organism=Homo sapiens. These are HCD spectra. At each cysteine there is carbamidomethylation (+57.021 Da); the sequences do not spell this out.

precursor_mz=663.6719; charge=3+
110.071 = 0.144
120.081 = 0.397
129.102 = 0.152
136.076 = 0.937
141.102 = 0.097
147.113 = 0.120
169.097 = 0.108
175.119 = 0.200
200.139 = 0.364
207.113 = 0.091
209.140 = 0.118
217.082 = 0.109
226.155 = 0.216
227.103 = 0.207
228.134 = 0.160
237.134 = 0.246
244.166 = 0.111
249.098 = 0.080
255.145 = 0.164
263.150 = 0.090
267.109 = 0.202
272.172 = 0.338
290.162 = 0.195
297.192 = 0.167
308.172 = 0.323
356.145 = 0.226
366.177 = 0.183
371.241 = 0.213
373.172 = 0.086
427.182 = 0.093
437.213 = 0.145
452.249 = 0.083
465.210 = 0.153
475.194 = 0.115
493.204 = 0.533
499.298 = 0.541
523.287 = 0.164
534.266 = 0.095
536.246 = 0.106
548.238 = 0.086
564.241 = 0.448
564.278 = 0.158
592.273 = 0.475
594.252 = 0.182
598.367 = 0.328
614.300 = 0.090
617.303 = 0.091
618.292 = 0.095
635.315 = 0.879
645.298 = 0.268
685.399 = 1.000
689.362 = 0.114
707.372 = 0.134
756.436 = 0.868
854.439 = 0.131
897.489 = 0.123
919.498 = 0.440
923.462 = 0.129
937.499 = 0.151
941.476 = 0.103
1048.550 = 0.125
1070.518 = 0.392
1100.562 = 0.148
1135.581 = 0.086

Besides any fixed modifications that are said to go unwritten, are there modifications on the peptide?
No, there is none to report.

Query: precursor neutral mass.
1987.994 Da; that is (m/z − 1.00728) times 3.

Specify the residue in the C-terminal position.
Arginine, R.

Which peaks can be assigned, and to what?
y6+ 685.399 | Y immonium 136.076 | y7+ 756.436 | y4+ 499.298 | y8+ 919.498 | F immonium 120.081 | b10+ 1070.518 | int VQ-CO 200.139 | y2+ 272.172 | y5+ 598.367 | int PK 226.155 | y3+ 371.241 | int PE 227.103 | y1+ 175.119 | b3+ 297.192 | y2-NH3+ 255.145 | b5+ 523.287 | int VQ 228.134 | b7+ 707.372 | b8+ 854.439 | b9-H2O+ 923.462 | y9+ 1048.550 | b7-H2O+ 689.362 | int SE 217.082 | b2+ 169.097 | b9+ 941.476 | a2+ 141.102 | y10+ 1135.581 | int PSFSE 548.238 | int PKPE 452.249

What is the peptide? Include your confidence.
APKPEPSFSEYASVQVPR, probability 99%

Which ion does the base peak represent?
Assignment for m/z 685.399: y6+, i.e. the last 6 residues (SVQVPR), charge 1+.

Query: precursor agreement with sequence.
-3.2 ppm, based on a calculated m/z of 663.6741.

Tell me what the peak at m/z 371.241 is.
m/z 371.241 is assigned as y3+, that is, the last 3 residues (VPR), charge 1+.